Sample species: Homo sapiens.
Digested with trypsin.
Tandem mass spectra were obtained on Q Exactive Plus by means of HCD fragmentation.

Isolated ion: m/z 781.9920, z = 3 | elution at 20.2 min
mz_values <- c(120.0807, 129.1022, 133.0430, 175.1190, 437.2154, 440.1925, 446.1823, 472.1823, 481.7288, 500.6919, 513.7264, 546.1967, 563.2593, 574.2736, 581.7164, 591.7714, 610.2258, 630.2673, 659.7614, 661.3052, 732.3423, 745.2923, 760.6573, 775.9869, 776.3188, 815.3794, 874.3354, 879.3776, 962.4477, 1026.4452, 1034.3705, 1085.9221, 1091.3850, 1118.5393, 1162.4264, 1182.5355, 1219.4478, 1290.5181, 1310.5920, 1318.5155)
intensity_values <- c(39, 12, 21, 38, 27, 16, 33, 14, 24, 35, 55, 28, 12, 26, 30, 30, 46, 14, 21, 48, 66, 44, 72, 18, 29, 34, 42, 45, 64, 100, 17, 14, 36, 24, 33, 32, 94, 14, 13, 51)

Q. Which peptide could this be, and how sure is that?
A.
#1 REC[Carbamidomethyl]PSDEC[Carbamidomethyl]GAGVFM[Oxidation]ASHFDR - 0.99

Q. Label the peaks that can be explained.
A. 120.0807 is imm(F); 133.0430 is imm(C(cam)); 175.1190 is y1; 437.2154 is y3; 440.1925 is y7^2; 446.1823 is b3; 481.7288 is y8-64^2; 513.7264 is y8^2; 546.1967 is b9^2; 563.2593 is y9^2; 574.2736 is y4; 581.7164 is b10^2; 591.7714 is y10^2; 610.2258 is b11^2; 630.2673 is b5; 659.7614 is b12^2; 661.3052 is y5; 732.3423 is y6; 745.2923 is b6; 760.6573 is precursor-64^3; 775.9869 is precursor-18^3; 776.3188 is precursor-17^3; 815.3794 is y7-64; 874.3354 is b7; 879.3776 is y7; 962.4477 is y8-64; 1026.4452 is y8; 1034.3705 is b8; 1085.9221 is y19-17^2; 1091.3850 is b9; 1118.5393 is y10-64; 1162.4264 is b10; 1182.5355 is y10; 1219.4478 is b11; 1290.5181 is a12; 1310.5920 is y12; 1318.5155 is b12

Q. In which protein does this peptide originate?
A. Ubiquitin-ribosomal protein eS31 fusion protein (RPS27A, P62979), residues 119 to 138.

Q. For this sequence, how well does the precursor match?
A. Expected m/z 781.9895; deviation +3.2 ppm.